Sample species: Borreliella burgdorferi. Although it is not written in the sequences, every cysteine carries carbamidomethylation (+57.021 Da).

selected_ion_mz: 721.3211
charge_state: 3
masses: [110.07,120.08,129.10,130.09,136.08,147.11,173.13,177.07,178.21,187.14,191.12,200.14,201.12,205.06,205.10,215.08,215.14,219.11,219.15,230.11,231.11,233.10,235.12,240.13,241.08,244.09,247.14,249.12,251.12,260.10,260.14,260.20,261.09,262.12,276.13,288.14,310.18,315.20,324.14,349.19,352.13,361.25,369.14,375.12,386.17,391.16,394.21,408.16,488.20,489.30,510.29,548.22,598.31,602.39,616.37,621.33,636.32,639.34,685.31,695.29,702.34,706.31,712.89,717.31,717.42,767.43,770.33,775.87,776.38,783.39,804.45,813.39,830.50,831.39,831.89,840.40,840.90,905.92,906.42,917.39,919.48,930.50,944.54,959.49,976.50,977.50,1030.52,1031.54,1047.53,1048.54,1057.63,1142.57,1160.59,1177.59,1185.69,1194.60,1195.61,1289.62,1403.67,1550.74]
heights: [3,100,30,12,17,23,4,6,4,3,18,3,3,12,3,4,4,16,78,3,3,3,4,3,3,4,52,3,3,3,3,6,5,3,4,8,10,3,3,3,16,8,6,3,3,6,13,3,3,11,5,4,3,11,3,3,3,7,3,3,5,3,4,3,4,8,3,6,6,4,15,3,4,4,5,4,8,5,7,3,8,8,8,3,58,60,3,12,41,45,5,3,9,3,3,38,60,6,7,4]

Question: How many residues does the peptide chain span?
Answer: Peptide length = 17 residues.

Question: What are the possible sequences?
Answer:
- M[+15.9949]GFMEFNEETYKESLYK (0.99)

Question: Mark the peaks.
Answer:
120.08	immonium F
129.10	y(1)-H2O+
147.11	y(1)+
136.08	immonium Y
352.13	b(3)+
1031.54	y(8)+
130.09	y(1)-NH3+
205.06	b(2)+
310.18	y(2)+
1160.59	y(9)+
288.14	b(3)-CH4SO+
767.43	y(6)+
840.90	y(13)++ isotope
930.50	y(7)+
639.34	y(5)+
1403.67	y(11)+
906.42	y(14)++ isotope
177.07	a(2)+
776.38	y(12)++ isotope
1289.62	y(10)+
391.16	EFN internal
775.87	y(12)++
702.34	y(11)++
510.29	y(4)+
905.92	y(14)++
831.89	y(13)-NH3++
840.40	y(13)++
831.39	y(13)-H2O++
548.22	b(5)-CH4SO+
1550.74	y(12)+
621.33	y(5)-H2O+
695.29	b(6)-CH4SO+
636.32	y(10)-H2O++
1142.57	y(9)-H2O+
324.14	a(3)+
408.16	FME internal

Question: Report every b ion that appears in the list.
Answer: b2 and b3.

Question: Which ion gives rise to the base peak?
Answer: That's immonium F at m/z 120.08, in other words the immonium ion of phenylalanine.

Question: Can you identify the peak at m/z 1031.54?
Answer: That's y(8)+ at m/z 1031.54, in other words the last 8 residues (TYKESLYK), charge 1+.

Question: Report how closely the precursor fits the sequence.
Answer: Referenced to the computed m/z of 721.3201, the error is +1.4 ppm.